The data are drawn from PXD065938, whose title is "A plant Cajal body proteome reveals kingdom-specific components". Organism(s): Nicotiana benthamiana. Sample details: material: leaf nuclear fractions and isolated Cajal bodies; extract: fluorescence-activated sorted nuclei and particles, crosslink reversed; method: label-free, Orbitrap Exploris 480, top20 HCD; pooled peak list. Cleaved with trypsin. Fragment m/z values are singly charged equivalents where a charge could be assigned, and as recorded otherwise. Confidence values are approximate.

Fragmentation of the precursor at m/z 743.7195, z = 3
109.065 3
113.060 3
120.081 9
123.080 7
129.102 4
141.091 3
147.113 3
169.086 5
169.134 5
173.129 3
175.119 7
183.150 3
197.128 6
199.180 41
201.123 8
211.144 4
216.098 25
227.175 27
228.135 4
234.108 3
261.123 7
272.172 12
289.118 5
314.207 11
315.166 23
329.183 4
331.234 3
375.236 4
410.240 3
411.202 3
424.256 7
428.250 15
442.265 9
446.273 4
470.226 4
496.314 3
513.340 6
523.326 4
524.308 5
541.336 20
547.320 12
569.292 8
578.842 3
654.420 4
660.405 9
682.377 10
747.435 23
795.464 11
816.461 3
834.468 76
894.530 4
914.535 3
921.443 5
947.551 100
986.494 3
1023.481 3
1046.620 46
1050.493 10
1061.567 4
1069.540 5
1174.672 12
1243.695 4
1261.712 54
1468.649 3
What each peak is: 175.119 -> y_1 | 921.443 -> y_8 | 1050.493 -> y_9 | 470.226 -> b_5 | 569.292 -> b_6 | 682.377 -> b_7 | 795.464 -> b_8 | 894.530 -> b_9 | 986.494 -> y_9-64
Peptide call: [Delta:H(2)C(2)]-LSDGAVLIVDAVEGVM[Oxidation]VNTER (prob. 30%)